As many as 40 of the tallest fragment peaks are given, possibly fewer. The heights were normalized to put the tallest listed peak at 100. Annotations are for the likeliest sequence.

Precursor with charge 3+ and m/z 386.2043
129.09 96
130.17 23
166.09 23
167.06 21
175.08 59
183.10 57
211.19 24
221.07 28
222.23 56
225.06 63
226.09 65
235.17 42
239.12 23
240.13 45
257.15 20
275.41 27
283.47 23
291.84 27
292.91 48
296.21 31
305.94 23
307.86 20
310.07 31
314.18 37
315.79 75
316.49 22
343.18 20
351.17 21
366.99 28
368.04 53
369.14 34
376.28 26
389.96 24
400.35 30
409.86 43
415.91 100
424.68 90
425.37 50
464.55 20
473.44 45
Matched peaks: y1+ (175.08); y6++ (425.37); b2+ (211.19); y6-H3PO4++ (376.28); a2+ (183.10)
First choice: LPPHS(+79.97)TIRR
Chance of being right: 60%
Other contenders: LPPHST(+79.97)IRR (35%)
The fragments leave the site open.
Species: Homo sapiens; Neutral mass: 1155.591 Da

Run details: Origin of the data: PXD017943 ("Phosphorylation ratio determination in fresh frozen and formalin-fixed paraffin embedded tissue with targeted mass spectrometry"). This one is from Homo sapiens. Experimental condition: material: fresh frozen brain tissue; clinical group: normal brain. Tandem mass spectra were obtained on Orbitrap Fusion Lumos. Expect fragment mass errors of up to 0.5 m/z.